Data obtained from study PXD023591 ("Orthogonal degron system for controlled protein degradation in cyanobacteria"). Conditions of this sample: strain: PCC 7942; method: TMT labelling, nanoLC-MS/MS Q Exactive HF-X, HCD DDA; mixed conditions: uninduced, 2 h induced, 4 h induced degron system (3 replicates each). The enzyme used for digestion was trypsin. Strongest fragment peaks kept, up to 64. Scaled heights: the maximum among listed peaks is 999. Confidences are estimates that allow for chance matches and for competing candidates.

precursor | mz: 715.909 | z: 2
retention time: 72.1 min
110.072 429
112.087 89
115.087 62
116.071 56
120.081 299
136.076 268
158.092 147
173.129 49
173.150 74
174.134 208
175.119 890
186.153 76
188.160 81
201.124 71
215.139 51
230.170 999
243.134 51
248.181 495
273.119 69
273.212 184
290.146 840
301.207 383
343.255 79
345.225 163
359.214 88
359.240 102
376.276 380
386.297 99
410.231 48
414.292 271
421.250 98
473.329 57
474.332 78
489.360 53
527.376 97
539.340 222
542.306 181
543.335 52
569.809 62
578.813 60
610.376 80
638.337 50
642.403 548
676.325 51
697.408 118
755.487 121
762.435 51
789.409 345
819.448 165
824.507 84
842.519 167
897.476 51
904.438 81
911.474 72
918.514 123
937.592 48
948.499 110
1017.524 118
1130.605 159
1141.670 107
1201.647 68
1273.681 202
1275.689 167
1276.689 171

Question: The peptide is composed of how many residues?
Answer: The peptide has 11 residues.

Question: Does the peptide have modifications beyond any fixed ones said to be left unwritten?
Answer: Yes. Present: a TMT 6/10/11-plex tag on the N-terminus.

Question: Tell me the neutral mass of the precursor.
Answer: From (m/z − 1.00728) × 2 we get 1429.803 Da.

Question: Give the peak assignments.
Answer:
175.119: y1
290.146: y2
676.325: y6
789.409: y7
904.438: y8
1017.524: y9
1130.605: y10
301.207: b1
414.292: b2
527.376: b3
642.403: b4
755.487: b5
842.519: b6
1141.670: b9
158.092: y1-NH3
273.119: y2-NH3
824.507: b6-H2O
937.592: b7-H2O
273.212: a1
386.297: a2
173.129: internal-IS-CO
201.124: internal-IS
112.087: imm R-NH3
230.170: tag ion

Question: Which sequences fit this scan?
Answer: (+229.16)-AILDISLADDR, probability 0.99

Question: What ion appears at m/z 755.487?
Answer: Assignment for m/z 755.487: b5, i.e. the first 5 residues (AILDI), charge 1+.